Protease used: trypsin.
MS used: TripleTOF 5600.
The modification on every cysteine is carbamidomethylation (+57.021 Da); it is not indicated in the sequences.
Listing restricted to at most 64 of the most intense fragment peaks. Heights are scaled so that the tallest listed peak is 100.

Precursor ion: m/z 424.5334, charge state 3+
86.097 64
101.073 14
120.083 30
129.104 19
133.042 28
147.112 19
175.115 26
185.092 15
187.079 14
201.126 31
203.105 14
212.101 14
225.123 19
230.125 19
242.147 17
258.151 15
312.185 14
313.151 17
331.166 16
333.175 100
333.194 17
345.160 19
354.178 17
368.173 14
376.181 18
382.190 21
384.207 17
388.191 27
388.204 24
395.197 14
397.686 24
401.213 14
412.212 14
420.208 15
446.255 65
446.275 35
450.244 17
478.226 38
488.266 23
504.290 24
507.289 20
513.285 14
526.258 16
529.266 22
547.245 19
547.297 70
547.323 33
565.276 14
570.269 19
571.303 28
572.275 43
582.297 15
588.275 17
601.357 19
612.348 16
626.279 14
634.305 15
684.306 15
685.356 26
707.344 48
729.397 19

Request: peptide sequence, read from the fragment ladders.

Precursor: m/z 424.5334; charge: 3+; neutral mass: 1270.578 Da.

The y-ion series, read from the C-terminus, with a start of 19.018 (water plus a proton):
y1 147.112: +128.094 = K
y(n) 333.175: +186.063 = a gap that may be W, or A + D, or E + G (this step gives no order)
y(n) 446.255: +113.080 = L/I
y(n) 707.344: +261.089 = a gap that may be C(+57.02) + T, or M(+15.99) + N (this step gives no order)
Step from the last y ion to MH+: 564.24 = a gap, left open

Here is the b series, read from the N-terminus and starting from a proton (1.007):
b2 203.105: +202.098 = maybe T + T
b3 331.166: +128.061 = Q
b4 478.226: +147.060 = F

Between the cleavages of b 478.226 and y 707.344, by the precursor mass: 87.02 = S

These singly charged ions give only part of the sequence: (202.098 Da)QFS(261.089 Da)L(186.063 Da)K. Any L could be I.

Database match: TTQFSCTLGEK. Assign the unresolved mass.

202.098: TT, 202.095 by calculation
261.089: C(+57.02)T, 261.078 by calculation
186.063: GE, 186.064 by calculation
Its calculated mass is 1270.586 Da, and the precursor gives 1270.578.

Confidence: confident, 99%
Assignments: 333.175 -> y3 | 446.255 -> y4 | 86.097 -> imm. L/I | 707.344 -> y6 | 478.226 -> b4 | 120.083 -> imm. F | 133.042 -> imm. C(cam) | 397.686 -> y7^2 | 147.112 -> y1 | 547.245 -> b5-H2O | 313.151 -> b3-H2O | 354.178 -> y6^2 | 331.166 -> b3 | 185.092 -> b2-H2O | 203.105 -> b2